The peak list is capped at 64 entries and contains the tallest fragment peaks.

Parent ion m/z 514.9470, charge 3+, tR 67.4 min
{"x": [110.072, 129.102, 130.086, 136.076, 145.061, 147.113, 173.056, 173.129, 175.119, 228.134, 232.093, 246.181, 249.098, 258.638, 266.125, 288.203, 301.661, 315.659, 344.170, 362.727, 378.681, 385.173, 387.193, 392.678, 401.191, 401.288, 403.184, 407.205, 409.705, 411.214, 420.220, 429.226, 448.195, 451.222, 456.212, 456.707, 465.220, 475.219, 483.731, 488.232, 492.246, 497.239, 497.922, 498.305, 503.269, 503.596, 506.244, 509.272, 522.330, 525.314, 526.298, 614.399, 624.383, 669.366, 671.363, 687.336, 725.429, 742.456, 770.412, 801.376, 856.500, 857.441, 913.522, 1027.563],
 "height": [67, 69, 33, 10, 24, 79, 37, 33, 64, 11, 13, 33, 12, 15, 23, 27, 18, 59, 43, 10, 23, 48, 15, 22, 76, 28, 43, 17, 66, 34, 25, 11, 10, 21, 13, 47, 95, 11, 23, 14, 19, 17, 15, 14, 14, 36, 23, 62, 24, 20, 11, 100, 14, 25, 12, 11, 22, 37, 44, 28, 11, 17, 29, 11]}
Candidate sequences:
#1 HQHLNGNQVNLLR (almost certain, 99%)
Modified residues: none
Elemental formula: C65H107N25O19
Calculated monoisotopic mass: 1541.8175 Da
Explained intensity: 54%
Backbone bonds with an ion: 10 of 12
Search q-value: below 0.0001
From protein: ATP-dependent helicase brm (brm, P25439)
Residues: 171-183
Neutral mass: 1541.819 Da
Fragment annotation:
mz,ion
110.07,imm. H
175.12,y1
228.13,int LN
249.10,b2-NH3
258.64,b4^2
266.13,b2
288.20,y2
315.66,b5^2
344.17,b6^2
385.17,b3-H2O
392.68,b7-NH3^2
401.19,b7^2
401.29,y3
403.18,b3
456.21,b8-H2O^2
456.71,b8-NH3^2
465.22,b8^2
498.31,y4-NH3
506.24,b9-NH3^2
509.27,p-NH3^3
614.40,y5
687.34,b6
725.43,y6-NH3
742.46,y6
801.38,b7
856.50,y7
913.52,y8
1027.56,y9

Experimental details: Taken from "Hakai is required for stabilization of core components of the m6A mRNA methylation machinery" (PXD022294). Sample: Drosophila melanogaster. The sample: strain: S2R+; material: cells; genotype: control knockdown (lacZ dsRNA). Proteins were cut into peptides with trypsin. Which instrument and fragmentation? Q Exactive Plus and HCD.